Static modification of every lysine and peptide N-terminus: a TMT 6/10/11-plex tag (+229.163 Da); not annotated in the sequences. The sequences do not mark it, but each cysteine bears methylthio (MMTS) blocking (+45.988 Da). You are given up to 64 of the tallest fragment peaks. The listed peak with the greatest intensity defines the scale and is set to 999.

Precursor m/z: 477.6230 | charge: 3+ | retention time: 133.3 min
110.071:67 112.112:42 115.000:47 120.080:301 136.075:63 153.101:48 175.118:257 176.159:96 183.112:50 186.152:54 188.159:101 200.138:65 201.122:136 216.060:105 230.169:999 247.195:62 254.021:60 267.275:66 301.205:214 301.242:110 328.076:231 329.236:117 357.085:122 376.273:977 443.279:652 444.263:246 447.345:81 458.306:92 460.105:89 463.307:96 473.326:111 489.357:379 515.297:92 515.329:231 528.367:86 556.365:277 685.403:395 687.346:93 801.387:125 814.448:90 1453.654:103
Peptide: VNLEEQLK (confident)
Formula: C58[13C]8H113N13[15N]2O19; Calculated monoisotopic mass: 1429.8546 Da; Mass error: -5.2 ppm; Backbone bonds with an ion: 7 of 7; Residues whose order the peaks leave open: none
Fragment assignments:
m/z 376.273: y1
m/z 489.357: y2
m/z 329.236: b1
m/z 443.279: b2
m/z 556.365: b3
m/z 685.403: b4
m/z 814.448: b5
m/z 301.242: a1
m/z 528.367: a3
m/z 230.169: cleaved tag

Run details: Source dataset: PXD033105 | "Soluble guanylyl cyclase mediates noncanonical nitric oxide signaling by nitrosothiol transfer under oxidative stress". The study's record names Mus musculus and Rattus norvegicus. Proteolysis: trypsin. These spectra were measured on Q Exactive HF.